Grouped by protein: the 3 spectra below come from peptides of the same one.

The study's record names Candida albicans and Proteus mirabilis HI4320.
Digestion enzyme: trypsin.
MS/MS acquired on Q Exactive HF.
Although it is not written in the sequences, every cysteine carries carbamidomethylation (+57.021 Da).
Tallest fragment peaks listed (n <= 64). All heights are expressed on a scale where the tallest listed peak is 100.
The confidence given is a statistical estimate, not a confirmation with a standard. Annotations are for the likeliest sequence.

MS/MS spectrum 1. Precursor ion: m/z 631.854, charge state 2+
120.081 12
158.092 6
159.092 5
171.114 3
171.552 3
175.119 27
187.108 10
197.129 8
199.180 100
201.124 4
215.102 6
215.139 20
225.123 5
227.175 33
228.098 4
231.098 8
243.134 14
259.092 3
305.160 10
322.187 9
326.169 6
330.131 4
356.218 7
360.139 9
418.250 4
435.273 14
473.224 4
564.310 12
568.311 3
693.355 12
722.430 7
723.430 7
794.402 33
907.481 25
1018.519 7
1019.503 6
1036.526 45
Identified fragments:
y1	175.119
y2	322.187
y3	435.273
y4	564.310
y5	693.355
y6	794.402
y7	907.481
y8	1036.526
b2	227.175
b3	356.218
y1-NH3	158.092
y2-NH3	305.160
y3-NH3	418.250
y8-H2O	1018.519
y8-NH3	1019.503
a2	199.180
int(LT-H2O)	197.129
int(LT)	215.139
int(IE-H2O)	225.123
int(TE)	231.098
int(IE)	243.134
int(EE)	259.092
int(TEE)	360.139
int(ELTE)	473.224
immonium F	120.081
Peptide matches:
  LIELTEELFR (prob. 99%)

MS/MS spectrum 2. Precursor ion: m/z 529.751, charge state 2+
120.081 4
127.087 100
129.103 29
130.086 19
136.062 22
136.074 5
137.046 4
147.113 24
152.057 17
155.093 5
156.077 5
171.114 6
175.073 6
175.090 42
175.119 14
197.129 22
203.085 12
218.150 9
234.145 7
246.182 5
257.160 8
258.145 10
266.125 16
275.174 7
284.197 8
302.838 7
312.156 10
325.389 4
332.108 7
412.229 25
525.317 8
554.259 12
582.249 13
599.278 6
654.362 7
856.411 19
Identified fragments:
y1	147.113
y2	275.174
y3	412.229
y4	525.317
y5	654.362
y7	856.411
b2	203.085
y1-H2O	129.103
y1-NH3	130.086
y2-H2O	257.160
y2-NH3	258.145
a2	175.090
int(SDE)	332.108
Peptide matches:
  AMSDELHQK (prob. 99%)

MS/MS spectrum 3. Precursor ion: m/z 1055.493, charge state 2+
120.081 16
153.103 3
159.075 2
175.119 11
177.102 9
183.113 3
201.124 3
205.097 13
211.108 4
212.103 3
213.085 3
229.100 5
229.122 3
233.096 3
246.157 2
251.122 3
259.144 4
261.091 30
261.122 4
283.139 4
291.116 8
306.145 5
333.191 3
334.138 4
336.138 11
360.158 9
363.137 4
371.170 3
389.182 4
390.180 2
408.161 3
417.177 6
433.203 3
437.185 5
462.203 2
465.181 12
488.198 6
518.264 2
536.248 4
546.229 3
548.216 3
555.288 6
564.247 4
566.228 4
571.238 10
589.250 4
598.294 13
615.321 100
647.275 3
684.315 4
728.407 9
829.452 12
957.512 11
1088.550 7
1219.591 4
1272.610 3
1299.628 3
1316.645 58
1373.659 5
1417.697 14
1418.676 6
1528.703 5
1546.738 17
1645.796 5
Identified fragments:
y1	175.119
y2	246.157
y3	333.191
y6	518.264
y7	615.321
y8	728.407
y9	829.452
y10	957.512
y11	1088.550
y12	1219.591
y13	1316.645
y14	1417.697
y15	1546.738
y16	1645.796
b2	205.097
b3	336.138
b4	465.181
b5	564.247
y7-NH3	598.294
y13-NH3	1299.628
a2	177.102
a4	437.185
int(AS)	159.075
int(PGG)	212.103
int(PM)	229.100
int(ME-CO)	233.096
int(ME)	261.091
int(PGGA)	283.139
int(MEV)	360.158
int(FME)	408.161
int(PMMQ)	488.198
int(PMMQT)	589.250
immonium F	120.081
Peptide matches:
  GFMEVETPMMQTIPGGASAR (prob. 99%)

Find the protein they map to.
Lysine--tRNA ligase (lysS, B4F0M6, Proteus mirabilis).

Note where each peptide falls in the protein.
AMSDELHQK (43-51), GFMEVETPMMQTIPGGASAR (201-220), LIELTEELFR (289-298).

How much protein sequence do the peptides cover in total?
Sequence coverage is 8% (39 of 504 residues).